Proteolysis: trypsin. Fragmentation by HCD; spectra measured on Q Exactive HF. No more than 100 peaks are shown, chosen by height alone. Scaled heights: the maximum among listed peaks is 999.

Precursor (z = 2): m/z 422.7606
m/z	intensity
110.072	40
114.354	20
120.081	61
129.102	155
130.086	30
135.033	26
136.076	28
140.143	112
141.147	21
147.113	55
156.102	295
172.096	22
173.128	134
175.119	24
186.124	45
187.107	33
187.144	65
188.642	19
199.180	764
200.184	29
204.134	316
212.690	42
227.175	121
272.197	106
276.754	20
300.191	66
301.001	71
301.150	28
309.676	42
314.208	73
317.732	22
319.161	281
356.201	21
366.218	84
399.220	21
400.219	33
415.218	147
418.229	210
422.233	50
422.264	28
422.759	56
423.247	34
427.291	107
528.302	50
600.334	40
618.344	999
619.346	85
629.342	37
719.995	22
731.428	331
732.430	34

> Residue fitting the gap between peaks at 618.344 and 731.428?
The step is 113.084; leucine or isoleucine (L/I) has residue mass 113.084 and matches it.

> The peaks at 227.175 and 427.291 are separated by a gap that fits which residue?
Delta = 200.116; match: lysine (K) with lactylation (residue mass 200.116).

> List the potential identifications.
LIK[Lactyl]VDGK (0.90)

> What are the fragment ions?
ion	m/z
y1-H2O	129.102
y1-NH3	130.086
y1	147.113
y2-H2O	186.124
y2-NH3	187.107
a2	199.180
a2 M+1	200.184
y2	204.134
b2	227.175
K[Lactyl]V-CO internal	272.197
K[Lactyl]V internal	300.191
y3-H2O	301.150
y5++	309.676
IK[Lactyl] internal	314.208
y3	319.161
y6++	366.218
y4-H2O	400.219
K[Lactyl]VD internal	415.218
y4	418.229
p++	422.759
b3	427.291
IK[Lactyl]VD internal	528.302
y5-H2O	600.334
y5	618.344
y5 M+1	619.346
y6	731.428
y6 M+1	732.430

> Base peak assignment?
m/z 618.344 is assigned as y5, that is, the last 5 residues (KVDGK), charge 1+.

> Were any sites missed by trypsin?
No.

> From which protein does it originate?
40S ribosomal protein S4 (LOC113202218, A0A6J1RUU1, Frankliniella occidentalis), residues 69 to 75.